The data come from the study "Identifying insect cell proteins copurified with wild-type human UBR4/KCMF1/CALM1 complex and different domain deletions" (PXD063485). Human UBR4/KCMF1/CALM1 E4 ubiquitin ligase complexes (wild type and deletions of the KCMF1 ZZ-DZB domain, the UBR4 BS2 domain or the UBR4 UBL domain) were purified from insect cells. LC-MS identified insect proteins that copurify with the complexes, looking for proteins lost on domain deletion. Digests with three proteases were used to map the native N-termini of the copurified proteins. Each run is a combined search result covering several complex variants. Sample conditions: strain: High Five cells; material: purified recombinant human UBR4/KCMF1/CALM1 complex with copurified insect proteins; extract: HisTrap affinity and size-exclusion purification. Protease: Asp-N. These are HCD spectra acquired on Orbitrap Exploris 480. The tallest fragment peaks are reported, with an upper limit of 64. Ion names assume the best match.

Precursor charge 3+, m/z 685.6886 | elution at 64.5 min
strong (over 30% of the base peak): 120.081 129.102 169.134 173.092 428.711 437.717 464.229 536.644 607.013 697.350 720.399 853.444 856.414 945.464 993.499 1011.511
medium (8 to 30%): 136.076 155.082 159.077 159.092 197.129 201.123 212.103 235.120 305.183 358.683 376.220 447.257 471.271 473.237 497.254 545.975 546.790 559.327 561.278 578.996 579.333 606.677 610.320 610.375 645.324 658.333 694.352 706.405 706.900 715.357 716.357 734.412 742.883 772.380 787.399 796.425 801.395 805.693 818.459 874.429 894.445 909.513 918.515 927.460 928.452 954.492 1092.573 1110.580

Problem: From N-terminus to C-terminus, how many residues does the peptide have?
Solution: Peptide length = 22 residues.

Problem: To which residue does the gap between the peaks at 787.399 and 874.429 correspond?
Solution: The separation is 87.030, consistent with serine (S) at residue mass 87.032.

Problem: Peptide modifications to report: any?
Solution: The answer is no.

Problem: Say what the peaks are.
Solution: {"y1-H2O": 129.102, "imm. Y": 136.076, "AS internal": 159.077, "y2-NH3": 201.123, "y3": 305.183, "b7^2": 358.683, "y4": 376.220, "b9-H2O^2": 428.711, "b9^2": 437.717, "y5": 447.257, "b10-H2O^2": 464.229, "b10^2": 473.237, "y11-H2O^2": 497.254, "y12-H2O^2": 546.790, "y6": 610.320, "b6": 645.324, "y7": 697.350, "b7": 716.357, "b8": 787.399, "y8": 796.425, "y9": 853.444, "b9-H2O": 856.414, "b9": 874.429, "b10-H2O": 927.460, "b10": 945.464, "y10": 954.492, "y11-H2O": 993.499, "y11": 1011.511, "y12-H2O": 1092.573, "y12": 1110.580}

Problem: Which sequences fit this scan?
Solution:
  DSTKNVAASAVGTGVSYAASAK (90%)

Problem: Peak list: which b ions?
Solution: b6, b7, b8, b9 and b10.

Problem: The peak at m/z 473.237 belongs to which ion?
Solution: The identity of the m/z 473.237 peak is b10^2: the first 10 residues (DSTKNVAASA), charge 2+.

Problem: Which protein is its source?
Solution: Perilipin-4-like isoform X1 (LOC113502218, A0A7E5WFK9), residues 818 to 839.

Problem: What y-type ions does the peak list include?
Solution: y3, y4, y5, y6, y7, y8, y9, y10, y11 and y12.